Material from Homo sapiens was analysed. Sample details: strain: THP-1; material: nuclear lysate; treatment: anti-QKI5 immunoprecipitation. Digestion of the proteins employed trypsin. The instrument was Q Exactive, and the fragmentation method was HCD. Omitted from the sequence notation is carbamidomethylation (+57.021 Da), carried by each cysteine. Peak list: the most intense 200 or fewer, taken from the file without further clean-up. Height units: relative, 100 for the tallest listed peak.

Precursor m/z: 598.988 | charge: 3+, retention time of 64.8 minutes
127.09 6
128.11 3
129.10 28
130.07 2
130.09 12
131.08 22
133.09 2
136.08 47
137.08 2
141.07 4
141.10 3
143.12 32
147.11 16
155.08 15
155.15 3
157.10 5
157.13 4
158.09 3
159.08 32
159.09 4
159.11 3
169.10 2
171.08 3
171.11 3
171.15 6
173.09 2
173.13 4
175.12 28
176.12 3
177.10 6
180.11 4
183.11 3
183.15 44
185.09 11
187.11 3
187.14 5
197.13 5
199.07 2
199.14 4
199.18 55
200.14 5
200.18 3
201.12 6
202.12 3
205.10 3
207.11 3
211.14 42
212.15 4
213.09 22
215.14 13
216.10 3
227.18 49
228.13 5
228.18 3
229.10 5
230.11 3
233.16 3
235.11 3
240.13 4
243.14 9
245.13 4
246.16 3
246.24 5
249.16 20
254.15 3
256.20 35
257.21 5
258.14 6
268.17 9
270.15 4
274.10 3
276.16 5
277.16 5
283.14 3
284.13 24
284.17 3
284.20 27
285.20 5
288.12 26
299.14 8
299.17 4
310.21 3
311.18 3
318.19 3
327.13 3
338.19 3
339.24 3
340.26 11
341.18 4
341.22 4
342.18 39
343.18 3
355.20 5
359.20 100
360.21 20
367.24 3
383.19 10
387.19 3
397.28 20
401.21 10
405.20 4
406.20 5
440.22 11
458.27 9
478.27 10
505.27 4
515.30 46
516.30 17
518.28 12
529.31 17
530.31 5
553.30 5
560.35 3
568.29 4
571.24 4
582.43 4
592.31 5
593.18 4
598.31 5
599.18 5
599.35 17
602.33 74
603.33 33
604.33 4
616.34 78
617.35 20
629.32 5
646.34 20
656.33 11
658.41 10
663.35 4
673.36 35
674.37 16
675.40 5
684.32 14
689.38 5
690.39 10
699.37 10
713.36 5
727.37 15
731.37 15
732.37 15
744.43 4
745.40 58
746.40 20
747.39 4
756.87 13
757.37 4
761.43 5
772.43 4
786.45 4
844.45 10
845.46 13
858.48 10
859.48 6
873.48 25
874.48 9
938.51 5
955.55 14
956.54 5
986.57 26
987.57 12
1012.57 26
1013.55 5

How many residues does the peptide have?
The peptide has 17 residues.

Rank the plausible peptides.
SAELPDAVGPIVQLQ[+0.9840]EK
Confidence: 99%

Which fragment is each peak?
y1-H2O 129.10; y2-NH3++ 130.07; y1-NH3 130.09; a2 131.08; b2-H2O 141.07; y1 147.11; b2 159.08; AVG internal 228.13; VGP internal 254.15; y2-H2O 258.14; GPI internal 268.17; y2 276.16; PDA internal 284.13; b3 288.12; PIV internal 310.21; IVQ internal 341.22; VGPI internal 367.24; b4-H2O 383.19; y3-H2O 387.19; b4 401.21; y3 405.20; PDAVG internal 440.22; y8++ 478.27; y4 518.28; y5-NH3 629.32; y5 646.34; a7 656.33; b7 684.32; y6 745.40; y6 isotope 746.40; y6 2nd isotope 747.39; y16-H2O++ 845.46; y7 858.48; y7 isotope 859.48; y8-NH3 938.51; y8 955.55; y9 1012.57

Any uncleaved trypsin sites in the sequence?
Missed sites: 0.

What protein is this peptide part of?
KH domain-containing RNA-binding protein QKI (QKI, Q96PU8), residues 69 to 85.

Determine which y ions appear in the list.
y1, y2, y3, y4, y5, y6, y7, y8 and y9.

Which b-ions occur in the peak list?
b2, b3, b4 and b7.